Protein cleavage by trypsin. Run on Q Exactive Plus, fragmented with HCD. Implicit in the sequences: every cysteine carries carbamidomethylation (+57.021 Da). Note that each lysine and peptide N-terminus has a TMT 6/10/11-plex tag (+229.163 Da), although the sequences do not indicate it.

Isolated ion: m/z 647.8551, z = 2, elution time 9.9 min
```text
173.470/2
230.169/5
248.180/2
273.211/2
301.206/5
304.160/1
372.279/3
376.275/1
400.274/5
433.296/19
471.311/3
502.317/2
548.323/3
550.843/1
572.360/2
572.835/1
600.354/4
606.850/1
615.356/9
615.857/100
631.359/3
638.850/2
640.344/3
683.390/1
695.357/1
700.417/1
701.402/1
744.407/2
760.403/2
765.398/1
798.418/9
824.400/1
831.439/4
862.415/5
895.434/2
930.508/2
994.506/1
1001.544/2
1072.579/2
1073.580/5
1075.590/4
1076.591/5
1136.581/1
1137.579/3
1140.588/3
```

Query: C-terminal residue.
K, that is, lysine.

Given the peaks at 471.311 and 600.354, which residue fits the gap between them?
gap=129.043; residue=glutamate (E); residue mass=129.043

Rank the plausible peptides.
{"AVAEM[Oxidation]N[Deamidated]GK": "confident"}

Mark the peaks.
230.169 is intact tag, 273.211 is a1, 301.206 is b1, 372.279 is a2, 376.275 is y1, 400.274 is b2, 433.296 is y2, 471.311 is b3, 548.323 is y3, 572.360 is a4, 600.354 is b4, 615.857 is prec-CH4SO^2, 631.359 is y4-CH4SO, 638.850 is prec-H2O^2, 683.390 is b5-CH4SO, 695.357 is y4, 760.403 is y5-CH4SO, 798.418 is b6-CH4SO, 824.400 is y5, 831.439 is y6-CH4SO, 862.415 is b6, 895.434 is y6, 930.508 is y7-CH4SO, 994.506 is y7

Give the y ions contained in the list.
y1, y2, y3, y4, y5, y6 and y7.

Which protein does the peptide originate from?
RRM domain-containing protein (CTHT_0034440, G0S6C7, Chaetomium thermophilum), residues 311 to 318.

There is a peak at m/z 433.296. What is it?
The signal at m/z 433.296 corresponds to y2, namely the last 2 residues (GK), charge 1+.